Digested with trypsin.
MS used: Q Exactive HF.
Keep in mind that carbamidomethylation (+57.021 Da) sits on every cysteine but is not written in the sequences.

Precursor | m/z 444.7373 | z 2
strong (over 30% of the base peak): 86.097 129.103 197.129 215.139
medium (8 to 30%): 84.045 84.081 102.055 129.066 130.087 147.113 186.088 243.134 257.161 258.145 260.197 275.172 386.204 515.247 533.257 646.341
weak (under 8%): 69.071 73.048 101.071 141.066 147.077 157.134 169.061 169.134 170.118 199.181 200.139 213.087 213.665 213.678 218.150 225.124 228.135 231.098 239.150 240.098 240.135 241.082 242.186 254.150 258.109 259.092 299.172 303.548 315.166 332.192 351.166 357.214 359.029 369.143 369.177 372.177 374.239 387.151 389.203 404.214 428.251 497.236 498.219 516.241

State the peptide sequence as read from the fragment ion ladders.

Neutral precursor mass: 887.460 Da, from m/z 444.7373 at charge 2+.

The y series goes from the C-terminus, and its starting value is water plus a proton (19.018):
y1 147.113: +128.095 = K
y2 275.172: +128.059 = Q
y3 404.214: +129.042 = E
y4 533.257: +129.043 = E
y5 646.341: +113.084 = L/I
Delta (MH+ - last y): 242.13 = possibly E + L/I, or K + N (order not shown)

Putting the steps together: <242.13>LEEQK. This is not a full sequence. Any L could be I.

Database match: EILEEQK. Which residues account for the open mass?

242.13 Da is EI, whose residues add up to 242.127.
The whole peptide comes to 887.460 Da, against 887.460 measured.

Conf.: near certain, 98%
Matched peaks: 147.113 is y1, 275.172 is y2, 404.214 is y3, 533.257 is y4, 646.341 is y5, 243.134 is b2, 129.103 is y1-H2O, 130.087 is y1-NH3, 257.161 is y2-H2O, 258.145 is y2-NH3, 386.204 is y3-H2O, 515.247 is y4-H2O, 225.124 is b2-H2O, 102.055 is a1, 215.139 is a2, 231.098 is internal EE-CO, 240.098 is internal EQ-H2O, 241.082 is internal EE-H2O, 258.109 is internal EQ, 259.092 is internal EE, 369.143 is internal EEQ-H2O, 372.177 is internal LEE, 387.151 is internal EEQ, 84.045 is immonium E-H2O, 84.081 is immonium K-NH3, 86.097 is immonium L/I, 101.071 is immonium Q